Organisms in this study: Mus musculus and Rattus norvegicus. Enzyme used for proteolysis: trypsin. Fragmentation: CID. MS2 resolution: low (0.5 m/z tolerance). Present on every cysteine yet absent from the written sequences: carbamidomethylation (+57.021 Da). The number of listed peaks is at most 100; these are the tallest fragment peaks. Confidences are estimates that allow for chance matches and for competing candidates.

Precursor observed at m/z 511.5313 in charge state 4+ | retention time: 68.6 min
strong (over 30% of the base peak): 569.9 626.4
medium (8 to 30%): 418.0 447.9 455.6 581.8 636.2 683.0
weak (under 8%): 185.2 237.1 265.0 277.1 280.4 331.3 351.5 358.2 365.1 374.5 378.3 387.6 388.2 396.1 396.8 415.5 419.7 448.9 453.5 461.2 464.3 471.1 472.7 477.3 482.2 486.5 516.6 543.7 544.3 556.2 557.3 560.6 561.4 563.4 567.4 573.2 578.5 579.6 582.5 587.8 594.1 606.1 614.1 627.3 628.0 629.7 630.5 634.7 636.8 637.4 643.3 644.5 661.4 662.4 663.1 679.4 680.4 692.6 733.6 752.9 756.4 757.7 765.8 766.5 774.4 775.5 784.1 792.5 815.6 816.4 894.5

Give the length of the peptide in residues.
Residue count: 17.

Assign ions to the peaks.
- a2, 237.1
- b2, 265.0
- y10+++, 418.0
- y7++, 447.9
- b8++, 453.5
- y11+++, 455.6
- y9++, 569.9
- y10++, 626.4
- b6-H2O, 661.4
- b6-H2O M+1, 662.4
- b6, 679.4
- b6 M+1, 680.4
- y11++, 683.0
- y12++, 733.6
- b7-H2O, 774.4
- b7-H2O M+1, 775.5
- y13++, 784.1
- b7, 792.5

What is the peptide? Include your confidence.
TYIVTTILEDPYVM[Oxidation]LKK
P(correct): 0.99

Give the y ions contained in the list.
y7, y9, y10, y11, y12 and y13.

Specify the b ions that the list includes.
b2, b6, b7 and b8.

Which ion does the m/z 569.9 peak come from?
m/z 569.9 = y9++; the last 9 residues (EDPYVMLKK), charge 2+.

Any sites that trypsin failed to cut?
Uncut after K16; total 1.